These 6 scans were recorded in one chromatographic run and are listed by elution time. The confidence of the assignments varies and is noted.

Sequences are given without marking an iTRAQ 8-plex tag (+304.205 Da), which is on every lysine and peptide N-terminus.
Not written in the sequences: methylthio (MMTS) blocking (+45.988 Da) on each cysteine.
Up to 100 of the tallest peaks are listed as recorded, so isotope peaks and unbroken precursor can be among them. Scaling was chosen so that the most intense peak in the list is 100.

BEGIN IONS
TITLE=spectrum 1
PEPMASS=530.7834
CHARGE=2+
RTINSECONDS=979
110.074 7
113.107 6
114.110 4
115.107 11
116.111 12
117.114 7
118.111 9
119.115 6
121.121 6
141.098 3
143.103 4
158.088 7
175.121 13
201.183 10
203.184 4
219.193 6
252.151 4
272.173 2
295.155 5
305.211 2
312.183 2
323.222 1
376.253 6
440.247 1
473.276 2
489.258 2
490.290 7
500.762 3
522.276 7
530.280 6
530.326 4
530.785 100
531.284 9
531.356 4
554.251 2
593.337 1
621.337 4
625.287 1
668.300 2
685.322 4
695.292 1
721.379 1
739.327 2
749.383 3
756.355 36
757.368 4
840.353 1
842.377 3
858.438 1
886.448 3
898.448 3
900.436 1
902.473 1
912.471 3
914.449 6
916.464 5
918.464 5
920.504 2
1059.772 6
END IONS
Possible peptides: not identified

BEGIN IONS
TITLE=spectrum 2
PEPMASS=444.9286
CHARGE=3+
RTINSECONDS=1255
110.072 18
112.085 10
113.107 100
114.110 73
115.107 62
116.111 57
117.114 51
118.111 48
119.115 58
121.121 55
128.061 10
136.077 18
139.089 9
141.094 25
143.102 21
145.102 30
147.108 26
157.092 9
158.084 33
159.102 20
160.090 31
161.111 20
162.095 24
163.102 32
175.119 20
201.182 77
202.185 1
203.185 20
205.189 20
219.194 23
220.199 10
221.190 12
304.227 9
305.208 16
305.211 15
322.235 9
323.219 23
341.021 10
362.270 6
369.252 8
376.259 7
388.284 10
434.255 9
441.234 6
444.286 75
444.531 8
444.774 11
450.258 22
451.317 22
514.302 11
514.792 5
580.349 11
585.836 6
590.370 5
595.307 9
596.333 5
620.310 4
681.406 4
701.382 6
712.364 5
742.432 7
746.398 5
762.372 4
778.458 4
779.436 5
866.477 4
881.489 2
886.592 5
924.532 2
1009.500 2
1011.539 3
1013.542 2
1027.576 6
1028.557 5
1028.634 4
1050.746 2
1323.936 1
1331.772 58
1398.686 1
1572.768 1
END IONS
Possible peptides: not identified

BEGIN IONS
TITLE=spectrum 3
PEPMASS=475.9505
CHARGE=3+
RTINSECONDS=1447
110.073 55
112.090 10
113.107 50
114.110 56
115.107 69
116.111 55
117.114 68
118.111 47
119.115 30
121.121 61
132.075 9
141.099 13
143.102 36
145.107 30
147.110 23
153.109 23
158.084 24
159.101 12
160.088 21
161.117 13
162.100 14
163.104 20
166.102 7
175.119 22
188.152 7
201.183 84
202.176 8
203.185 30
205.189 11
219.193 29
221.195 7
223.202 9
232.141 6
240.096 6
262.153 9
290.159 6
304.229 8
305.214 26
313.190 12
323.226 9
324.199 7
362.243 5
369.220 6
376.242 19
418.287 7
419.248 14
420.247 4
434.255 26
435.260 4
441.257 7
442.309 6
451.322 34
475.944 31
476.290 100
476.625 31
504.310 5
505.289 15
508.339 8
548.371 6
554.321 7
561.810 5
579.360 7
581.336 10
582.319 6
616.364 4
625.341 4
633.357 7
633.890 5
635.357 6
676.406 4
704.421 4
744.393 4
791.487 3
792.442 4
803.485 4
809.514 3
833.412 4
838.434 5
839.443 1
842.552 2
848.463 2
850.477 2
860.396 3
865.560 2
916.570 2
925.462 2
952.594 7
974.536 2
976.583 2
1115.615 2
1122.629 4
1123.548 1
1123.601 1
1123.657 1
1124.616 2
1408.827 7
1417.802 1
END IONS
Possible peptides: no confident match

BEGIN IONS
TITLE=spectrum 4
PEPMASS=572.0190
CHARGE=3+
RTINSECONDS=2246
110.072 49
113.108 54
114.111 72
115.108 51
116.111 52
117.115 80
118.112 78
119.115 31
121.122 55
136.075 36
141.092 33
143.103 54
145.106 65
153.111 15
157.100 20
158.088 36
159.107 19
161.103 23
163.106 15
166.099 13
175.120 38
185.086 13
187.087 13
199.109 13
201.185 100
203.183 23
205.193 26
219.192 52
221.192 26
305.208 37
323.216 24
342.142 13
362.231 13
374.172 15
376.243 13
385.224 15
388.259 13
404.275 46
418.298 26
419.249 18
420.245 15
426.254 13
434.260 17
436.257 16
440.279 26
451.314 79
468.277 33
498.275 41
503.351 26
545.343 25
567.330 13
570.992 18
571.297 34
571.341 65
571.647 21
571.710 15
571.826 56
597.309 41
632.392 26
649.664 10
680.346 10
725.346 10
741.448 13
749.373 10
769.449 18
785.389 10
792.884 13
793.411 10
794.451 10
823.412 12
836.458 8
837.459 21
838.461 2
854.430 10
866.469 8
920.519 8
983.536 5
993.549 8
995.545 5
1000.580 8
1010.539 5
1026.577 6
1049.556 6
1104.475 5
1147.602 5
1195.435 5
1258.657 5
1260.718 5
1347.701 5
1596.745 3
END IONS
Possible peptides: none found

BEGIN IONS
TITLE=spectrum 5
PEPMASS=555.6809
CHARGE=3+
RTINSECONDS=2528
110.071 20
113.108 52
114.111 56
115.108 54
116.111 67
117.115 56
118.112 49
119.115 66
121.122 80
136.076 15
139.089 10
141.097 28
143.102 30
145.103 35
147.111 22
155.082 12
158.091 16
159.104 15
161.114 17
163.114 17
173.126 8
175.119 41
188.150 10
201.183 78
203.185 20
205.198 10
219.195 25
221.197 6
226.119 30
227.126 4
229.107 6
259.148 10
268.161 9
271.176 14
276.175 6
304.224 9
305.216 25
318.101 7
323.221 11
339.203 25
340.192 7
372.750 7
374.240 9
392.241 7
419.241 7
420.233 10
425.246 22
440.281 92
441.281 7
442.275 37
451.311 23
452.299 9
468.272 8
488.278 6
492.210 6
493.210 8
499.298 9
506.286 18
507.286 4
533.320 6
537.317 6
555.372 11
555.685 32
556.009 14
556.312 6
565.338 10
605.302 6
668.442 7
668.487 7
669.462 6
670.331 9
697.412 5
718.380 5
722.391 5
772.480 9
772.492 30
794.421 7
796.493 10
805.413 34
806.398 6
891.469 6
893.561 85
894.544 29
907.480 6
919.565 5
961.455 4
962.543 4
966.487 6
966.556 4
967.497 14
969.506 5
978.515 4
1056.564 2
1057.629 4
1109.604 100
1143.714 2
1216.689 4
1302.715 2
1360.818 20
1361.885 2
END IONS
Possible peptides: unknown

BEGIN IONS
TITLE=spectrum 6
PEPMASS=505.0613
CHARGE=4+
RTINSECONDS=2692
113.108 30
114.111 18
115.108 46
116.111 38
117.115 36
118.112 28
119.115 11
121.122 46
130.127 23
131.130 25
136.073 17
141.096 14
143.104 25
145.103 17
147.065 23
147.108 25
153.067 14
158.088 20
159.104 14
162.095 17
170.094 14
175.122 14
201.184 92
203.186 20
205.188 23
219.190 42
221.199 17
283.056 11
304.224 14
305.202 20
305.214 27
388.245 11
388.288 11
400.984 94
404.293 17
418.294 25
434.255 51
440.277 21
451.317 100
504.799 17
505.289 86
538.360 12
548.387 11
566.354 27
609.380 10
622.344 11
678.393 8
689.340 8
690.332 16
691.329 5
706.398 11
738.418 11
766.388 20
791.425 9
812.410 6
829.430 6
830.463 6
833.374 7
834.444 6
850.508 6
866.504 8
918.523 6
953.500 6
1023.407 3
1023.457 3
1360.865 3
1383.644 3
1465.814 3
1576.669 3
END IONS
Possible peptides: unidentified

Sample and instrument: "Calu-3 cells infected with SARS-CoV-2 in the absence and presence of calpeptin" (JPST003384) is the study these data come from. The sample was taken from Homo sapiens. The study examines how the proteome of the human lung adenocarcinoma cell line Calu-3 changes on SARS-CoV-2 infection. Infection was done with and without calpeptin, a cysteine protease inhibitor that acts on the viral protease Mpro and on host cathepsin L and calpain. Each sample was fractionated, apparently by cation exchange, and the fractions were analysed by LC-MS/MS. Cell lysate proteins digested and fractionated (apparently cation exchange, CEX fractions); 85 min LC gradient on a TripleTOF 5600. Recorded for this sample: strain: Calu-3; material: cells. The peptides come from proteins digested with trypsin. Analysis was carried out on TripleTOF 5600.